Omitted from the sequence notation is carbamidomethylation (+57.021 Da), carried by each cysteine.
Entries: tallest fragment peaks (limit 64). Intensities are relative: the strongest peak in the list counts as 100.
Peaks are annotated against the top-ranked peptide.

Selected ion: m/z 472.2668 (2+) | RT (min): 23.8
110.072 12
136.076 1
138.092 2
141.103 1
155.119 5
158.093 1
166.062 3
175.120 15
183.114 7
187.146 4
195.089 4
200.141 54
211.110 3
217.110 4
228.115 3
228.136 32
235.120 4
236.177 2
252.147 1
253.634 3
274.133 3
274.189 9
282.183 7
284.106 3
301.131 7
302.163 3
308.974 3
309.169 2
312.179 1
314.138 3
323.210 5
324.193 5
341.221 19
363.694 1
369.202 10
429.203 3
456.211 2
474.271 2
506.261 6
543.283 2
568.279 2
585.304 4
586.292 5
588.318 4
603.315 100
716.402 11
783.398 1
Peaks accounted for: 175.120 -> y1 +R, 312.179 -> y2 +H, 369.202 -> y3 +G, 506.261 -> y4 +H, 253.634 -> y4 2+, 603.315 -> y5 +P, 302.163 -> y5 2+, 716.402 -> y6 +I, 228.136 -> b2 +NL, 341.221 -> b3 +I, 158.093 -> y1-NH3, 586.292 -> y5-NH3, 211.110 -> b2-NH3, 323.210 -> b3-H2O, 324.193 -> b3-NH3, 200.141 -> a2, 195.089 -> int(HG), 235.120 -> int(PH), 429.203 -> int(PHGH), 110.072 -> immonium H
Interpretation: NLIPHGHR, probability 0.99
Chemical formula: C41H66N16O10; Calculated mass: 942.5148 Da; Cleavages seen: 6 of 7; From protein: Ras-specific guanine nucleotide-releasing factor RalGPS2 (RALGPS2, Q86X27); Protein's organism: Homo sapiens; Measured neutral mass: 942.519 Da; Stretches of unproven order: N1-L2

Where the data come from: Derived from Homo sapiens. Enzymatic digestion was performed using trypsin. The experiment used HCD for fragmentation.